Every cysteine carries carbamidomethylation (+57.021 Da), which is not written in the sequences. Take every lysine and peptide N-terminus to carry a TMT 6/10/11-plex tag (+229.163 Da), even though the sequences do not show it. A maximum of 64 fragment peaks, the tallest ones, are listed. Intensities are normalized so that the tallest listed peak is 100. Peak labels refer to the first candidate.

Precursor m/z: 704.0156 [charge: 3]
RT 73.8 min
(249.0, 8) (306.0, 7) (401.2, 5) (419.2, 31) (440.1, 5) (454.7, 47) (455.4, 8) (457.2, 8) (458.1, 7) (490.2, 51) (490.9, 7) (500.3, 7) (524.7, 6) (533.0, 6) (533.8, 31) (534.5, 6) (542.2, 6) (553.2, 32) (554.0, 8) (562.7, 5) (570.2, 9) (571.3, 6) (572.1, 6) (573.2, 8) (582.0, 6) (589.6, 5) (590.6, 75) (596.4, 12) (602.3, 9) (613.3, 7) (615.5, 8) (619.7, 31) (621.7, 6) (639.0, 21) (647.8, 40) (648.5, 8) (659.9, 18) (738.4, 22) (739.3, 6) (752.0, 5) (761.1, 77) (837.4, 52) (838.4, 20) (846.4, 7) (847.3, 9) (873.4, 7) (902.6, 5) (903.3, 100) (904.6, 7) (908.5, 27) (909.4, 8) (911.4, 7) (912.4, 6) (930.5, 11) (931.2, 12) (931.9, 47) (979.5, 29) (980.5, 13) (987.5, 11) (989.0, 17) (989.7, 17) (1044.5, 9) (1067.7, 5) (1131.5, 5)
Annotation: y2 +DD = 249.0, y3 +G = 306.0, y4 +L = 419.2, y9 = 873.4, y10 +G = 930.5, y11 +G = 987.5, y12 +G = 1044.5, y13 +S = 1131.5, b4 = 738.4, b5 +V = 837.4, b6 +A = 908.5, b6++ = 454.7, b7 +A = 979.5, b7++ = 490.2, b8++ +S = 533.8, b10++ +GG = 590.6, b11++ +G = 619.7, b12++ +G = 647.8, b14++ +IL = 761.1, b16++ +GN = 846.4, b17++ +L = 903.3, b18++ +G = 931.9, b19++ +D = 989.0, y4-H2O = 401.2, y6-NH3 = 573.2, b10-H2O++ = 582.0, b12-H2O++ = 639.0, b14-H2O++ = 752.0, b4 13C = 739.3, b5 13C = 838.4, b6 13C = 909.4, b7 13C = 980.5
Matches:
#1 MYDVVAASGGGGILGNLGDD (confident)
Precursor mass error: -0.1 ppm
Bond coverage: 14 of 19
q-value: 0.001

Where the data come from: Species sampled: Pelagomonas calceolata. Conditions of this sample: strain: CCMP1756; material: cells; medium: Aquil synthetic seawater; mixed conditions: iron replete, deplete and resupply at high and low light, day and night, plus pooled reference; fraction: 10. The protease used was trypsin. MS2 spectra: CID, acquired on LTQ Orbitrap Velos. Expect fragment mass errors of up to 0.5 m/z.